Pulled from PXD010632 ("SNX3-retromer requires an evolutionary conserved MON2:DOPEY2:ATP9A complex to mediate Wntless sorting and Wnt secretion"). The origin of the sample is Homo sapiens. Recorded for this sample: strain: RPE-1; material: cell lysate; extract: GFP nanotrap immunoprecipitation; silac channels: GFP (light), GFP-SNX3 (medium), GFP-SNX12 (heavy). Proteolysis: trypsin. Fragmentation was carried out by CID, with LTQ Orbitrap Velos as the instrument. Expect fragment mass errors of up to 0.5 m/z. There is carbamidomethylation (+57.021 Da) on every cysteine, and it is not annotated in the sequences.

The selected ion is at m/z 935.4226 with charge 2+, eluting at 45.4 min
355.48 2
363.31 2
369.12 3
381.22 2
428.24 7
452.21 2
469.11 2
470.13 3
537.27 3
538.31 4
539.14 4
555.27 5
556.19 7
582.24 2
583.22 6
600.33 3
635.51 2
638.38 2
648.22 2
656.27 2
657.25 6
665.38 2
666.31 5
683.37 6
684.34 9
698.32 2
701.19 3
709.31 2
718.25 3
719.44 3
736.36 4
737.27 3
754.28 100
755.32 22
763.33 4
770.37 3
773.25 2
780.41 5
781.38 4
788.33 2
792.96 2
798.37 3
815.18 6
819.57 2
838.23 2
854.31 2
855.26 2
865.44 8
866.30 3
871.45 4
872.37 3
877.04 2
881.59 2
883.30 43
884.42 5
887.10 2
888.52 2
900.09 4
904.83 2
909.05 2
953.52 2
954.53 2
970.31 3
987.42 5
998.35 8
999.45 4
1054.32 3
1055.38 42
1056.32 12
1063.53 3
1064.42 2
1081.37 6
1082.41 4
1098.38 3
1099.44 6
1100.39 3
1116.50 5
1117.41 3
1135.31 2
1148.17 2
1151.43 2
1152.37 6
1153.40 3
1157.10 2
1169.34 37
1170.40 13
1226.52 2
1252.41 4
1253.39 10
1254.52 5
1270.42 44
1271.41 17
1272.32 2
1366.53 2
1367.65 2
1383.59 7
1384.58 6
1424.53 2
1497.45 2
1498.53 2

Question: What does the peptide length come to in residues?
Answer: Residue count: 17.

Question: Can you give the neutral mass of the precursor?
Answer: 1868.831 Da, the result of (m/z minus 1.00728) times 2.

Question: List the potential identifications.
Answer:
1. VGESNLTNGDEPTQCSR[Label:13C(6)]: almost certain

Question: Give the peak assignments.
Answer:
ion	m/z
y3	428.24
b5-H2O	469.11
b5-NH3	470.13
y4-NH3	539.14
y4	556.19
b6-H2O	582.24
b6-NH3	583.22
b6	600.33
y5	657.25
b7-NH3	684.34
b7	701.19
y6-H2O	736.36
y6	754.28
y6 isotope	755.32
b8-NH3	798.37
b9-H2O	854.31
b9	872.37
y7	883.30
y7 isotope	884.42
b10-NH3	970.31
b10	987.42
y8	998.35
y8 isotope	999.45
y9	1055.38
y9 isotope	1056.32
b11-H2O	1098.38
b11-NH3	1099.44
b11-NH3 isotope	1100.39
b11	1116.50
b11 isotope	1117.41
y10-H2O	1151.43
y10-NH3	1152.37
y10-NH3 isotope	1153.40
y10	1169.34
y10 isotope	1170.40
y11-H2O	1252.41
y11-NH3	1253.39
y11-NH3 isotope	1254.52
y11	1270.42
y11 isotope	1271.41
y12-NH3	1366.53
y12-NH3 isotope	1367.65
y12	1383.59
y12 isotope	1384.58
b14-H2O	1424.53

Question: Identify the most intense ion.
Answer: m/z 754.28, ion y6, the last 6 residues (PTQCSR), charge 1+.